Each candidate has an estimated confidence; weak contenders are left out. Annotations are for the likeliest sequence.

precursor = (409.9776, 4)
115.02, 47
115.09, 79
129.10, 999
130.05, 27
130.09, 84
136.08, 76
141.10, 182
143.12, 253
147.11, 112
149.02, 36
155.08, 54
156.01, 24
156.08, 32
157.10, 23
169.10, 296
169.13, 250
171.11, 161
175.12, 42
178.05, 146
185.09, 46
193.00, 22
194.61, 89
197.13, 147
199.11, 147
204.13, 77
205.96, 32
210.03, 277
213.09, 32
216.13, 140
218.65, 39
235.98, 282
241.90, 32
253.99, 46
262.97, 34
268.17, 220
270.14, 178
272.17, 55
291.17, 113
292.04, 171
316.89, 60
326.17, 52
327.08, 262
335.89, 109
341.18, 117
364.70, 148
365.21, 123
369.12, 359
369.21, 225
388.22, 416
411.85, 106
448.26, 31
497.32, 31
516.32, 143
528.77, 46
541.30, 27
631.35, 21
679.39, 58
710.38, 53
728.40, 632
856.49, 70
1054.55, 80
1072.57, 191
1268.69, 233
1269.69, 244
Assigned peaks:
y1-H2O: 129.10
y1-NH3: 130.09
y1: 147.11
a2: 171.11
y4(2+): 194.61
b2: 199.11
y2: 204.13
int PAV: 268.17
b3: 270.14
y3: 291.17
int PVE: 326.17
int KPD: 341.18
y7(2+): 364.70
b4: 369.21
y4: 388.22
b5-H2O: 448.26
y5: 516.32
int PVESK: 541.30
y7-H2O: 710.38
y7: 728.40
y8: 856.49
y10-H2O: 1054.55
y10: 1072.57
y12: 1268.69
y12 iso1: 1269.69
Possible sequences: {"TPAVPVESKPDKPSGK": 0.99}
Modifications: none | Matched intensity: 54% | Bond coverage: 11 of 15 | Peptide ends: one end was not made by the enzyme | Order not shown by the fragments: T1-P2, P5-V6, E7-S8, P10-D11

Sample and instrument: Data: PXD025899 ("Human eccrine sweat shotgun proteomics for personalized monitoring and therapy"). The sample was obtained from Homo sapiens. Recorded for this sample: material: eccrine sweat; clinical group: healthy. Peptides were produced with trypsin as the protease. Acquisition instrument: Q Exactive Plus. These are deconvoluted peaks, so an ion of higher charge, the precursor included, can appear at its 1+ m/z.